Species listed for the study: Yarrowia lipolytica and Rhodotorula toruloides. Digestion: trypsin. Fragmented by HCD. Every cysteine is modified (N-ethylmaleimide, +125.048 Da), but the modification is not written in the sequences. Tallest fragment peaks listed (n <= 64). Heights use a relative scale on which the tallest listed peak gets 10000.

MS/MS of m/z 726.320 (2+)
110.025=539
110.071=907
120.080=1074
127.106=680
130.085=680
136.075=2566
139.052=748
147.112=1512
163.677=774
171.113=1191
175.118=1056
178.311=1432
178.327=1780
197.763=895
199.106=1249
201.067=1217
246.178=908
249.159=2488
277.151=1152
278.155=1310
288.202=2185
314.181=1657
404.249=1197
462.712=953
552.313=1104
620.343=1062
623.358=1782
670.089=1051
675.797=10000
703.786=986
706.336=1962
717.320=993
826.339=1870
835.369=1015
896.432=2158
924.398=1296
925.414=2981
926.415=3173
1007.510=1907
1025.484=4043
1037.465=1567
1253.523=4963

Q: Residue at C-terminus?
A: Lysine, written K.

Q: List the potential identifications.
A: TPCEDYVDSAVK
ID confidence: 0.99

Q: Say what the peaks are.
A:
m/z 130.085: y1-NH3
m/z 136.075: immonium Y
m/z 147.112: y1
m/z 171.113: a2
m/z 199.106: b2
m/z 246.178: y2
m/z 404.249: y4
m/z 675.797: y11(2+)
m/z 717.320: parent-H2O(2+)
m/z 896.432: y8
m/z 1025.484: y9
m/z 1253.523: y10

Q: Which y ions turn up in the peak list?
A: y1, y2, y4, y8, y9, y10 and y11.